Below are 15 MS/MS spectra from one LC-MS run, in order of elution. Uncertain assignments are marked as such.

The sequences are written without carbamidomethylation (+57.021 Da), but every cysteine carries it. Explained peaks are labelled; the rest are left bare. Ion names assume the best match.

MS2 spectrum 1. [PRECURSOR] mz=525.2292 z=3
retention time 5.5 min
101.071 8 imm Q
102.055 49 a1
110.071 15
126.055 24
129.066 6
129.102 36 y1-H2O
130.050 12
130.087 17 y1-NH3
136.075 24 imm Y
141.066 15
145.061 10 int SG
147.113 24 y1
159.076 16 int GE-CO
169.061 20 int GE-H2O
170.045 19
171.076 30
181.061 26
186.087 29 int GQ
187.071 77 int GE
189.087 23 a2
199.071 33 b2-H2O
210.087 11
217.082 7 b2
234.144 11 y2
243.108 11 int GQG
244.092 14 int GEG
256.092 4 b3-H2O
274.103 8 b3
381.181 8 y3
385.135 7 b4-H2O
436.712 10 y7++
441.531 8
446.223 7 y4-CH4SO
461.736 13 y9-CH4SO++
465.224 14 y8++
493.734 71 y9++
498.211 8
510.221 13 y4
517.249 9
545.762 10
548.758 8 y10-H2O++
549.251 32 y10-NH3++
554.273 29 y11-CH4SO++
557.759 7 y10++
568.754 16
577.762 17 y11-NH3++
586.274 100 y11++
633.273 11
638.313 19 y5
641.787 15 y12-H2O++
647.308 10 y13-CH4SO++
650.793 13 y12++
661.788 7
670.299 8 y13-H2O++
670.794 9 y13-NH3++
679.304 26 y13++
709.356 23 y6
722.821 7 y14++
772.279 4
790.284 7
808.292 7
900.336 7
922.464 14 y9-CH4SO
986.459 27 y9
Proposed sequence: ESGEGQGGYAKEM(+15.99)SK
Certainty: confident, 99%

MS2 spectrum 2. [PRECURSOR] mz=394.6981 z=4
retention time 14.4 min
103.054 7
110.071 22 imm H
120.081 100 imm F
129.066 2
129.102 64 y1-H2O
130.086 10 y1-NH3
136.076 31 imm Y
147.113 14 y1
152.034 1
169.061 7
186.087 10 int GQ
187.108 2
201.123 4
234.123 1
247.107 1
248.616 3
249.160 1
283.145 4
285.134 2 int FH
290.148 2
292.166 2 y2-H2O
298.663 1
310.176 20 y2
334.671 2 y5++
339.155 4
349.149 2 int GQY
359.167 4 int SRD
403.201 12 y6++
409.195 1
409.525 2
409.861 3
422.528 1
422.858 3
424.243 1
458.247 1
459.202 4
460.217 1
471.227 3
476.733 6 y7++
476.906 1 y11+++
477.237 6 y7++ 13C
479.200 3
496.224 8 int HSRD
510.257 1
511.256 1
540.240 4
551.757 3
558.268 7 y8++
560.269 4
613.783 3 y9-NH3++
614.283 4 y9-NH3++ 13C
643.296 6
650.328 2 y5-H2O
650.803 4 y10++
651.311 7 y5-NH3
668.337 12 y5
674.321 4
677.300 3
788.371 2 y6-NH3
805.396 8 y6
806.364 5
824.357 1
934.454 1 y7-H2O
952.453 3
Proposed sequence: FKGQYFHSRDYK
Certainty: confident, 99%

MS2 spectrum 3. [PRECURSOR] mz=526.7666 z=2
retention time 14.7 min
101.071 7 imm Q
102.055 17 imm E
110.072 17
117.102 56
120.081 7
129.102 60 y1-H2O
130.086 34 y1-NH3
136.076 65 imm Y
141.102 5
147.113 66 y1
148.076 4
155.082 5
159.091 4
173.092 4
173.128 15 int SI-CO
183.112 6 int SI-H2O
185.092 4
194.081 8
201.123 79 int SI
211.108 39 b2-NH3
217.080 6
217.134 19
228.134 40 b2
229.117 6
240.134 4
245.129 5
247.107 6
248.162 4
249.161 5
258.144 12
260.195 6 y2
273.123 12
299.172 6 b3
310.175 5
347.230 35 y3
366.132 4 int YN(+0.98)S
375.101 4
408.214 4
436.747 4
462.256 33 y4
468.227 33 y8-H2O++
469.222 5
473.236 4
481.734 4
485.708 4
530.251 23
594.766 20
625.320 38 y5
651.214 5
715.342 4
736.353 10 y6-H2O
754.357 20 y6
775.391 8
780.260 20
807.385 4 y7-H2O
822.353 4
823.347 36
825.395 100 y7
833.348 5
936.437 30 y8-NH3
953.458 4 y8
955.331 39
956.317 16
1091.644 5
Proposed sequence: VQAEYN(+0.98)SIK
Certainty: confident, 99%

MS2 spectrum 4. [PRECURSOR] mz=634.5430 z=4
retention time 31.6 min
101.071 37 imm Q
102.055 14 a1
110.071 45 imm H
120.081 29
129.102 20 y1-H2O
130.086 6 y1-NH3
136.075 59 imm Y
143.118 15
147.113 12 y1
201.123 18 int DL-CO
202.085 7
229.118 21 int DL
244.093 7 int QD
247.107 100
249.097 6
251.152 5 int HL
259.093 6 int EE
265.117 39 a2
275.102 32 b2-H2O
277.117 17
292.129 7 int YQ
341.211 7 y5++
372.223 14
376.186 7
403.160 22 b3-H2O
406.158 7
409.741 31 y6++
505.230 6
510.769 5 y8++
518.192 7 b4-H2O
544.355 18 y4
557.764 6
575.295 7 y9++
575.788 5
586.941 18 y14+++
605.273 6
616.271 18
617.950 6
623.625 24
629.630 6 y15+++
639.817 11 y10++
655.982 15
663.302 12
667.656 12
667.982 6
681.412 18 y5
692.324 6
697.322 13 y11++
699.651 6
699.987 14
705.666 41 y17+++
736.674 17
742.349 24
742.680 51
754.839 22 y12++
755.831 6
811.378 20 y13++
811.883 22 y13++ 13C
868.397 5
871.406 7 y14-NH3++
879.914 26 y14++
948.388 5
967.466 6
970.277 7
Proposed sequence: EYQDLQHLDN(+0.98)EESDHHQLRK
Certainty: confident, 99%

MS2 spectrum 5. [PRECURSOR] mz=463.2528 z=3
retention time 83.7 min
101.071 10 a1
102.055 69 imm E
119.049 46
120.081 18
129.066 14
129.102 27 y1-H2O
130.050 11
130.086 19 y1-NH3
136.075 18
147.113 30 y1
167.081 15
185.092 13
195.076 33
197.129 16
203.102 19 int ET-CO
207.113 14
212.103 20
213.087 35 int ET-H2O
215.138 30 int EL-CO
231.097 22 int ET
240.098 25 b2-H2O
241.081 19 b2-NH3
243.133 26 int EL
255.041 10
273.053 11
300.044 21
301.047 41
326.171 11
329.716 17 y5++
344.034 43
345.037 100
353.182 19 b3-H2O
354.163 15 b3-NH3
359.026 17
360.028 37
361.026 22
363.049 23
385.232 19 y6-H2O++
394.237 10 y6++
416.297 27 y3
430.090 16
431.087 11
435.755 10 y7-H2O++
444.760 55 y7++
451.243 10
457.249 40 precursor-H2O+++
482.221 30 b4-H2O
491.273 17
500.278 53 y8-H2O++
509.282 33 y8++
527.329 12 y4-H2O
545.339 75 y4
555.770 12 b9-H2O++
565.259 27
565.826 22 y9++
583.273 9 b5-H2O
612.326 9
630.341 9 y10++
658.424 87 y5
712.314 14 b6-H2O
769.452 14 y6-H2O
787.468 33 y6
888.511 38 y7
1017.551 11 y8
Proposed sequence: QELETELERLK
Certainty: confident, 99%

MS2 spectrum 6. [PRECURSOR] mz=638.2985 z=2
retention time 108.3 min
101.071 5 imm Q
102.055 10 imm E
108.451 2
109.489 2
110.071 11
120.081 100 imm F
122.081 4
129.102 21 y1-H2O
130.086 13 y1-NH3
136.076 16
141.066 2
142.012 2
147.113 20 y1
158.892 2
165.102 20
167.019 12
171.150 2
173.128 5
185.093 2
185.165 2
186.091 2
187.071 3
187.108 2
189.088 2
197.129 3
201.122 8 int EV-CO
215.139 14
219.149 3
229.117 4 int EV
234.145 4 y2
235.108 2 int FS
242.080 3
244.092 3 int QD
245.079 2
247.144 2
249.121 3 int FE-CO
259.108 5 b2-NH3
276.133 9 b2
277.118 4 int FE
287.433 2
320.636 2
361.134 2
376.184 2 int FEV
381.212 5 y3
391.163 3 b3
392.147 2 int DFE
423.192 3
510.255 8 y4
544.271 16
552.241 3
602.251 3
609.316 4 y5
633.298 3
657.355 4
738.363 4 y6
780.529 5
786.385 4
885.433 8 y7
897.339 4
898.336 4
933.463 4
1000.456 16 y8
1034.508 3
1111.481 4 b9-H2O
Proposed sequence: FQDFEVEFSK
Certainty: confident, 99%

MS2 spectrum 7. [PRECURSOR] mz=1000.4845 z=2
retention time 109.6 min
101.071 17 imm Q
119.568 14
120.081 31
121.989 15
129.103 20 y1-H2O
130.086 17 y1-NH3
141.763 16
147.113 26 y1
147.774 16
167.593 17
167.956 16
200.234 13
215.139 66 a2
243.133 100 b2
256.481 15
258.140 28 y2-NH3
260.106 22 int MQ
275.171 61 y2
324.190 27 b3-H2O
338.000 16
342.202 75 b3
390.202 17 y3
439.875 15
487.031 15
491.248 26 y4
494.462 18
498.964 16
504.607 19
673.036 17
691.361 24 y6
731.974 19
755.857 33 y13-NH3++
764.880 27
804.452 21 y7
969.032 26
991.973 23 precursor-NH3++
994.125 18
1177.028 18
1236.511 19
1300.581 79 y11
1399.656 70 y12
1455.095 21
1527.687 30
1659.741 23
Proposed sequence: ELVMQVDDEHLSLTDQK
Certainty: confident, 99%

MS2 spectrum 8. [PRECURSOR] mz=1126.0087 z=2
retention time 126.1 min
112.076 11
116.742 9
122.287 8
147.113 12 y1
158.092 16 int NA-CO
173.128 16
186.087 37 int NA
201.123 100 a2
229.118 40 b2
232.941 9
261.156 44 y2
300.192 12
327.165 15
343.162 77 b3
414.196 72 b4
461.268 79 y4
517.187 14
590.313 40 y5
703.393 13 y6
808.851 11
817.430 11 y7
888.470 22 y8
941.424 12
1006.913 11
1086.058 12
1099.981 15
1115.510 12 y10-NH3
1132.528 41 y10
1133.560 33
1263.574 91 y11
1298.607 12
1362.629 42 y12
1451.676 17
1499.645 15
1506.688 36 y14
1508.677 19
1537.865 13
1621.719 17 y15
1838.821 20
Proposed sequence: DINASEN(+0.98)GSVMDEANLESLNK
Certainty: confident, 99%

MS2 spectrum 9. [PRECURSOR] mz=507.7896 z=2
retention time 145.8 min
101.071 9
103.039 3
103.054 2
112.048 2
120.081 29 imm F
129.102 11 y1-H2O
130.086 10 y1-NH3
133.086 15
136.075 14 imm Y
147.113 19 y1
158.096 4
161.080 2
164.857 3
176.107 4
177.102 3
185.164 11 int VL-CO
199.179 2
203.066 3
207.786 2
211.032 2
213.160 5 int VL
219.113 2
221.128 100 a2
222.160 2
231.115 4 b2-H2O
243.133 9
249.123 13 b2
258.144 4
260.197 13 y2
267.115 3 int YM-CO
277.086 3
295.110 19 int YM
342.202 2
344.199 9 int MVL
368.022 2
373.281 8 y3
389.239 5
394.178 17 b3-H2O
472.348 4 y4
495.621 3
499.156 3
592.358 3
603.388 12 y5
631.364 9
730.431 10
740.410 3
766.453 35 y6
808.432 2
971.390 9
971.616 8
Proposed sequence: TFYMVLLK
Certainty: confident, 99%

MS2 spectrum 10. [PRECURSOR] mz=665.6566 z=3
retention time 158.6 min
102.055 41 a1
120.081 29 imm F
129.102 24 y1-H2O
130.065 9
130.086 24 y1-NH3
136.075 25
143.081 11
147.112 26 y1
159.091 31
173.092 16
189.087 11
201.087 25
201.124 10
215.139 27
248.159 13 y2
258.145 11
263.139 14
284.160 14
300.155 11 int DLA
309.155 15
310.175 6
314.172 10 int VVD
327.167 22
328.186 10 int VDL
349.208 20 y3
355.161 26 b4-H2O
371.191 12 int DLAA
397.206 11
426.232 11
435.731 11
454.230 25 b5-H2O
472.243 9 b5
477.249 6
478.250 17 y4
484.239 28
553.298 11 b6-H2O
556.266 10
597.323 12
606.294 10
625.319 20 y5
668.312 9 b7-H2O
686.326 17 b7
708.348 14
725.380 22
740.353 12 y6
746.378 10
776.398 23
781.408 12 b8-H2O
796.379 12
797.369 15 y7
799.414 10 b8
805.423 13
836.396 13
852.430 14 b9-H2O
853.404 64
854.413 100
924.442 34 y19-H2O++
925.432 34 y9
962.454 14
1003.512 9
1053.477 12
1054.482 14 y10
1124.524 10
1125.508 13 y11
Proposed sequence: EGSVVVDLAAEAGGN(+0.98)FETTK
Certainty: possible, 60%
Could also be: EGSVVVDLAAEAGGNFETTK at M+1 (unlikely, 35%)
The 1 Da shift has two readings: isotope or deamidation.

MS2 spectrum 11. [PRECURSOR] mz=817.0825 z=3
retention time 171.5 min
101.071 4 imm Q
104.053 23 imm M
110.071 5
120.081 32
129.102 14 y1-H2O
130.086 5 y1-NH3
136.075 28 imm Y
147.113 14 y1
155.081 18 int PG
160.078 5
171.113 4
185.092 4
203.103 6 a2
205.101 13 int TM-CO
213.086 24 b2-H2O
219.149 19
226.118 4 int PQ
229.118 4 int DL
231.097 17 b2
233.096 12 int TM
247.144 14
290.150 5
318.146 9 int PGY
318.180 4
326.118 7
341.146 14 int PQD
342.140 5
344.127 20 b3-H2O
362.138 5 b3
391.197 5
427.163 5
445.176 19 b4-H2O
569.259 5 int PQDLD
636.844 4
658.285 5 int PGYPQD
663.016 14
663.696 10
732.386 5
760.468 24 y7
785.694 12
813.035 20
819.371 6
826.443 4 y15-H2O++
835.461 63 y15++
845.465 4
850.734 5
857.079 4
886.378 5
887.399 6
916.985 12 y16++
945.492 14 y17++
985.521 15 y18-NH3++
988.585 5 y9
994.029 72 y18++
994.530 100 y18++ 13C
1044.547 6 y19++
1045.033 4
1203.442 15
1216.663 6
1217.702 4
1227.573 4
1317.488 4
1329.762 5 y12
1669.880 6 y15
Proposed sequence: ETMTPGYPQDLDIIDGRILSSK
Certainty: probable, 90%

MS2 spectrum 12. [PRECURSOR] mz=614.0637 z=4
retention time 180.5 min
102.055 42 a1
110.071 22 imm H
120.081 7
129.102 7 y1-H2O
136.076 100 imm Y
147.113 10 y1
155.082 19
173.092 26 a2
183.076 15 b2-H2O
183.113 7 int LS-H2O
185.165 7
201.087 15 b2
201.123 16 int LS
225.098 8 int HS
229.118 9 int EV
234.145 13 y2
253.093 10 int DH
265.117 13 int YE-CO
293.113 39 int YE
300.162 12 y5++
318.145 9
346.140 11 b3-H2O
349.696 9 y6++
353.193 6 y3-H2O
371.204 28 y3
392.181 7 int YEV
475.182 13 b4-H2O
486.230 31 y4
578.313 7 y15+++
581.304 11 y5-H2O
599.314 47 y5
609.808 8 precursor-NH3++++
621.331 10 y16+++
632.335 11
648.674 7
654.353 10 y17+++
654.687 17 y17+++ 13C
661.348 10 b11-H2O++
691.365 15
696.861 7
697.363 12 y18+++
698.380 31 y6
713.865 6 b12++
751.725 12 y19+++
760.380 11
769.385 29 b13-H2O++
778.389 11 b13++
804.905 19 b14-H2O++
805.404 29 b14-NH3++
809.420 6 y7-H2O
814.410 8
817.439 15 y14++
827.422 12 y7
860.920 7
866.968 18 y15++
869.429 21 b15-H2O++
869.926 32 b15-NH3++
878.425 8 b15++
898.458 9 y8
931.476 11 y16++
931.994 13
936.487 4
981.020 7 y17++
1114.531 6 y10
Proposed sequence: EAYEVEVHRLLSEAEVLDHSK
Certainty: confident, 99%

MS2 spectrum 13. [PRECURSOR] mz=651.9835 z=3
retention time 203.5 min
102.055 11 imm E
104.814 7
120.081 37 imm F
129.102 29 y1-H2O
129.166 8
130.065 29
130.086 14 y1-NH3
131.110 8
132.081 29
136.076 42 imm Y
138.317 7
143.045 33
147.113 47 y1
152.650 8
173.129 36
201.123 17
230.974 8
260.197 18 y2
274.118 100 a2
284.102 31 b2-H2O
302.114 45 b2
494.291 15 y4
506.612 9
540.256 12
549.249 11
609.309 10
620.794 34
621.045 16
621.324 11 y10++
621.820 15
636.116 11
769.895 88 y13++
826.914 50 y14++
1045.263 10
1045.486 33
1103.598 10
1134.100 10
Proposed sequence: DWNPAETRDFIDAYLK
Certainty: probable, 90%

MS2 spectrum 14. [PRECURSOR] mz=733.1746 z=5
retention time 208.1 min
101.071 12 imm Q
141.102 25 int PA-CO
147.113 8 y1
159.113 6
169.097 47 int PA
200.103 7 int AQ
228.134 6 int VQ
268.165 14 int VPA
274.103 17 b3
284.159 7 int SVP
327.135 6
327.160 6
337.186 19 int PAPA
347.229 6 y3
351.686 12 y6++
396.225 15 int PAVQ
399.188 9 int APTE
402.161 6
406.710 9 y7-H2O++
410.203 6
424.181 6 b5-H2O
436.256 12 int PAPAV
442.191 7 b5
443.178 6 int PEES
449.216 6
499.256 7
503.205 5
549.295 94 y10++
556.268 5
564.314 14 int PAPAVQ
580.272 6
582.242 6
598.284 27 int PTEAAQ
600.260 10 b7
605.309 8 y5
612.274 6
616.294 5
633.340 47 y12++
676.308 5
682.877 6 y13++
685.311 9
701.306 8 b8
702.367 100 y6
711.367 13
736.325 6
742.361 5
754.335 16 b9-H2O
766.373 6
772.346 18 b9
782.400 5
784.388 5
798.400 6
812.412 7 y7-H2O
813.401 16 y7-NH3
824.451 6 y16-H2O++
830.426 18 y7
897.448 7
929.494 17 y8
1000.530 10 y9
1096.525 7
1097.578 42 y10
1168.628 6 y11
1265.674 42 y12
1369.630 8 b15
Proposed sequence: GDTPASATAPTEAAQIISAAGDTLSVPAPAVQPEESLK
Certainty: probable, 90%

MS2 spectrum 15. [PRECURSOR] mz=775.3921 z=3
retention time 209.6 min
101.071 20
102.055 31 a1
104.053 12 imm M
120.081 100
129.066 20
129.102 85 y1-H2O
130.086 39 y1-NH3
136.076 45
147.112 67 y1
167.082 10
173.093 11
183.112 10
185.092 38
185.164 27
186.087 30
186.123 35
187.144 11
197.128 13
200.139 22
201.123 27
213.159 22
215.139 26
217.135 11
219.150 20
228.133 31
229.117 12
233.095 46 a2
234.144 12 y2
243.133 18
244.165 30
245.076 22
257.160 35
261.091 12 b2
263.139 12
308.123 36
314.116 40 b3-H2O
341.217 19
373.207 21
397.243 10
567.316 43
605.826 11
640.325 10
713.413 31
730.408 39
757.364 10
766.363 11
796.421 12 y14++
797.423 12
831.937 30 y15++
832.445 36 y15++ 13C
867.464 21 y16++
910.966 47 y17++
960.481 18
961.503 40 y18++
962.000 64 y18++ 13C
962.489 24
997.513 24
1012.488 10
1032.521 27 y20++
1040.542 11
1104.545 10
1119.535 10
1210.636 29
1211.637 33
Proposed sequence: EMAATSAAIETATARIEEMLSK
Certainty: probable, 90%

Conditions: Sample from Homo sapiens. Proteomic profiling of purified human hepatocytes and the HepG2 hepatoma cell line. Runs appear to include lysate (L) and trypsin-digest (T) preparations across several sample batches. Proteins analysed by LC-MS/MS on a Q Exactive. Recorded for this sample: method: Q Exactive, LC-MS/MS. Proteins were subjected to digestion with trypsin. Fragmentation was done with HCD.